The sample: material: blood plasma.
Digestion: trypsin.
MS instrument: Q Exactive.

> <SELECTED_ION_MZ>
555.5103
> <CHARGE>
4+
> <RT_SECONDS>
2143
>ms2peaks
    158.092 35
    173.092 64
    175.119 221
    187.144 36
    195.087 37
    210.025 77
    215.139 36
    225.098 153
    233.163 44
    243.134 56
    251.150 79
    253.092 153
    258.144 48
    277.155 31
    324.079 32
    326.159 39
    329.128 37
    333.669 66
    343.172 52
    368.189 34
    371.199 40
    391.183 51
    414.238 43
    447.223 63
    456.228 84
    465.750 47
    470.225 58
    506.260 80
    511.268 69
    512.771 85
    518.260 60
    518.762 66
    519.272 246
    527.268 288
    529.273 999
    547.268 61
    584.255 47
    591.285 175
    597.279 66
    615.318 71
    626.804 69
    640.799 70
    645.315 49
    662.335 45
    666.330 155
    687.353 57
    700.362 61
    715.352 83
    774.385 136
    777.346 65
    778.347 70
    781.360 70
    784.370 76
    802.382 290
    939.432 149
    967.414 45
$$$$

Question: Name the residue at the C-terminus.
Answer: Glutamate, E.

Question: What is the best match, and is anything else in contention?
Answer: ADRPGFASHLEAADDHPRQE
Reliability: 0.99

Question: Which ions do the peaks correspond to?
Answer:
- 215.139: internal LE-CO
- 225.098: internal SH
- 243.134: internal LE
- 251.150: internal HL
- 253.092: internal DH
- 333.669: y5++
- 343.172: b3
- 391.183: y6++
- 470.225: b9++
- 511.268: y4-H2O
- 518.260: b10-NH3++
- 518.762: b10-NH3++ iso1
- 529.273: y4
- 584.255: y10++
- 591.285: b11++
- 597.279: internal PGFASH
- 626.804: b12++
- 640.799: y11++
- 662.335: b13++
- 666.330: y5
- 687.353: a7
- 715.352: b7
- 774.385: a8
- 777.346: b15++
- 781.360: y6
- 784.370: b8-H2O
- 802.382: b8
- 939.432: b9
- 967.414: y8

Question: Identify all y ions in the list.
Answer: y4, y5, y6, y8, y10 and y11.

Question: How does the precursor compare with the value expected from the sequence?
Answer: Expected m/z 555.5111; deviation -1.4 ppm.

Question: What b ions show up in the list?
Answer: b3, b7, b8, b9, b11, b12, b13 and b15.